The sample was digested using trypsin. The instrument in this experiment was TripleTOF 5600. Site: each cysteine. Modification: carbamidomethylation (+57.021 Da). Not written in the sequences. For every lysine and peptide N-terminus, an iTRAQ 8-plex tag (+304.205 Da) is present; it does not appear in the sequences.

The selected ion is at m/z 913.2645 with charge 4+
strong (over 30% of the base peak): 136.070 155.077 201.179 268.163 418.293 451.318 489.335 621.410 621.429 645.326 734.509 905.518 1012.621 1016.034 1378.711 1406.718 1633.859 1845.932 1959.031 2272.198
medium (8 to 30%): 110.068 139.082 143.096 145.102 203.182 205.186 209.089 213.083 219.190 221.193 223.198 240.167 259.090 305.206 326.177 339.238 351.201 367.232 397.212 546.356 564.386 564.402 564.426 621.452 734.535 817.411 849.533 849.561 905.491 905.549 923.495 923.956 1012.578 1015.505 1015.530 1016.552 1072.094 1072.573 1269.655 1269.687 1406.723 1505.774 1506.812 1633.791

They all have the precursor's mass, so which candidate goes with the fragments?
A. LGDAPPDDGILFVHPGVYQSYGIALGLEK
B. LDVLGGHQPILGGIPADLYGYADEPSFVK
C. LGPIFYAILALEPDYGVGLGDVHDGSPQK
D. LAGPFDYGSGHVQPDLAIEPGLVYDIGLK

Answer: D

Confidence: very high, 99%
Labelled peaks:
ion	m/z
internal PGLV	367.232
internal PDLA	397.212
b1	418.293
y1	451.318
b2	489.335
b3	546.356
y2	564.402
y3	621.429
internal PGLVYD	645.326
y4	734.509
b13^2	817.411
y5	849.533
b6	905.491
y6	1012.578
b17^2	1015.530
b17^2+i	1016.034
b10	1269.655
a11	1378.711
b11	1406.718
b12	1505.774
b13	1633.859
b15	1845.932
b19	2272.198